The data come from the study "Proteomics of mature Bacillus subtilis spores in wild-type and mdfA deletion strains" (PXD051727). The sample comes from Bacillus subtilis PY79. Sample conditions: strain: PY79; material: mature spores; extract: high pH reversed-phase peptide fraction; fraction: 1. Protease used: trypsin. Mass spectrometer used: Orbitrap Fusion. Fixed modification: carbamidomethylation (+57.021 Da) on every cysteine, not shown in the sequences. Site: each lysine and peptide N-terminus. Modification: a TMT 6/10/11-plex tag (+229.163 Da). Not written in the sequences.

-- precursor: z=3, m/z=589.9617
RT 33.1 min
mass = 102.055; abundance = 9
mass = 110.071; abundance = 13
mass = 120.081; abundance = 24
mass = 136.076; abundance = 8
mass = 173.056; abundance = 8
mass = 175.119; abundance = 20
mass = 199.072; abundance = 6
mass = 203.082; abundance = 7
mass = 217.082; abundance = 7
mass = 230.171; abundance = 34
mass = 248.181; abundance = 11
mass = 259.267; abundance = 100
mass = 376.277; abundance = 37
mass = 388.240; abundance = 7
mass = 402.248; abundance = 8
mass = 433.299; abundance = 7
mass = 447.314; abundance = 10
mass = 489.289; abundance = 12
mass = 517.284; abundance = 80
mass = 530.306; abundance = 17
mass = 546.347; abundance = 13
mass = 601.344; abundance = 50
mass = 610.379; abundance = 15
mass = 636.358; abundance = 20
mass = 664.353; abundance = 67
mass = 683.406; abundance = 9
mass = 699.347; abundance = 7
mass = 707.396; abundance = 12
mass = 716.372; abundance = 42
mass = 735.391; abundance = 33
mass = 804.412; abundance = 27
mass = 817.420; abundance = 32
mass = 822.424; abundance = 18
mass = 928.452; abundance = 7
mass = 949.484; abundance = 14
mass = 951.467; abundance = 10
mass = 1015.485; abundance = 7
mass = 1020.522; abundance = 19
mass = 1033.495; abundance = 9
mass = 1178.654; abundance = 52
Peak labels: 175.119 y1; 402.248 y3; 530.306 y4; 601.344 y5; 716.372 y6; 817.420 y7; 1033.495 y9; 388.240 b2; 517.284 b3; 664.353 b4; 735.391 b5; 822.424 b6; 951.467 b7; 699.347 y6-NH3; 928.452 y8-H2O; 1015.485 y9-H2O; 804.412 b6-H2O; 489.289 a3; 636.358 a4; 707.396 a5; 199.072 internal SE-H2O; 217.082 internal SE; 102.055 immonium E; 120.081 immonium F; 230.171 tag ion
Proposed sequence: GTEFASETDAQQVR - 0.99
Mass error: -0.3 ppm
Matched intensity: 64%
Bond coverage: 11 of 13
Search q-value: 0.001
Measured neutral mass: 1766.863 Da
Residues whose order the peaks leave open: G1-T2, Q12-V13